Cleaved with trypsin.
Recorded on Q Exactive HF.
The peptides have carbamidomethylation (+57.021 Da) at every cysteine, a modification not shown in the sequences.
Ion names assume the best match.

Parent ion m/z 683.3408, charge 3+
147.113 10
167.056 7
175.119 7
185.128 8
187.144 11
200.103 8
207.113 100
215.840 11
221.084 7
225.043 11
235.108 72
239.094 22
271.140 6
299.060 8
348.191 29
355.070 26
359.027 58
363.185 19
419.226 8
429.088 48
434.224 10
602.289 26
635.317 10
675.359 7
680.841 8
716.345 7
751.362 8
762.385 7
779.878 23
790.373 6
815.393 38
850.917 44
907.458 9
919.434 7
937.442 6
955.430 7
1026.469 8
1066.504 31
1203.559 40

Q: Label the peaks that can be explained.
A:
147.113 → y1
185.128 → int IA
200.103 → int AAG
207.113 → a2
235.108 → b2
271.140 → int AAGA
348.191 → b3
363.185 → y3
419.226 → b4
434.224 → y4
602.289 → y10^2+
675.359 → y6
751.362 → b15^2+
779.878 → y15^2+
815.393 → y16^2+
850.917 → y17^2+
907.458 → y18^2+
919.434 → y8
1066.504 → y9
1203.559 → y10

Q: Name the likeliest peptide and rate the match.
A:
1) AYIAAGAAGVHFEDQLASEK [99%]